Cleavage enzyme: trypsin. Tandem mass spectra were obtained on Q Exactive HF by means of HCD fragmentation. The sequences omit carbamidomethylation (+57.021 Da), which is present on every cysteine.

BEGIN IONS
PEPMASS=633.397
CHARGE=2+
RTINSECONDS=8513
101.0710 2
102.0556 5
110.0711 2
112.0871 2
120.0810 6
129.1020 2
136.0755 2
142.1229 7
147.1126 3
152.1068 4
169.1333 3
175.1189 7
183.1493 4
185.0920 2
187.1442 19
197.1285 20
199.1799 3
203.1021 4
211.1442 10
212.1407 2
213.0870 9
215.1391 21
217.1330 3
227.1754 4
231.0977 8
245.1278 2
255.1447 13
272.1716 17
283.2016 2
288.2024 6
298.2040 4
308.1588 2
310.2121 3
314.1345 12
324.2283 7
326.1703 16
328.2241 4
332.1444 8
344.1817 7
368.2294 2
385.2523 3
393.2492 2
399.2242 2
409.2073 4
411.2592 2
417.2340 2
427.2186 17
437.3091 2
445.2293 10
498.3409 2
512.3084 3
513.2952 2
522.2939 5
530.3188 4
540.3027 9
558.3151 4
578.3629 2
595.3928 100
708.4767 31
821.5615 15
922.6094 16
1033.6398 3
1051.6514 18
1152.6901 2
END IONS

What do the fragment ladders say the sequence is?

Precursor m/z 633.397 at 2+ works out to 1264.779 Da neutral mass.

Starting from water plus a proton (19.018), the y series reads from the C-terminus:
y1 175.1189: +156.1011 = R
y2 272.1716: +97.0527 = P
y3 385.2523: +113.0807 = L/I
y4 498.3409: +113.0886 = L/I
y5 595.3928: +97.0519 = P
y6 708.4767: +113.0839 = L/I
y7 821.5615: +113.0848 = L/I
y8 922.6094: +101.0479 = T
y9 1051.6514: +129.0420 = E
y10 1152.6901: +101.0387 = T
The gap from the last y ion to the whole peptide (MH+) is 113.10, which corresponds to L/I

Beginning at a proton (1.007), read the b ions from the N-terminus:
b2 215.1391: +214.1318 = a mass that would fit L/I + T
b3 344.1817: +129.0426 = E
b4 445.2293: +101.0476 = T
b5 558.3151: +113.0858 = L/I

The peptide LTETLIPLIPR is the match, with a theoretical mass of 1264.775 Da. Note that the steps do not separate L from I.

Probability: 99%
Annotation: {"y5": 595.3928, "y6": 708.4767, "b2": 215.1391, "b2-H2O": 197.1285, "a2": 187.1442, "y9": 1051.6514, "b4-H2O": 427.2186, "y2": 272.1716, "b3-H2O": 326.1703, "y8": 922.6094, "y7": 821.5615, "y2-NH3": 255.1447, "internal-TET-H2O": 314.1345, "internal-IP": 211.1442, "b4": 445.2293, "b5-H2O": 540.3027, "internal-TE-H2O": 213.0870, "internal-TE": 231.0977, "internal-TET": 332.1444, "y1": 175.1189, "internal-LIP": 324.2283, "b3": 344.1817, "immonium E": 102.0556, "internal-LI": 227.1754, "internal-TE-CO": 203.1021, "internal-TLI": 328.2241, "b5": 558.3151, "internal-IP-CO": 183.1493, "a5": 530.3188, "internal-LI-CO": 199.1799, "y3": 385.2523, "y9-H2O": 1033.6398, "internal-TLI-H2O": 310.2121, "y10": 1152.6901, "internal-LIPL": 437.3091, "y5-NH3": 578.3629, "a4": 417.2340, "y3-NH3": 368.2294, "y4": 498.3409, "immonium R-NH3": 112.0871}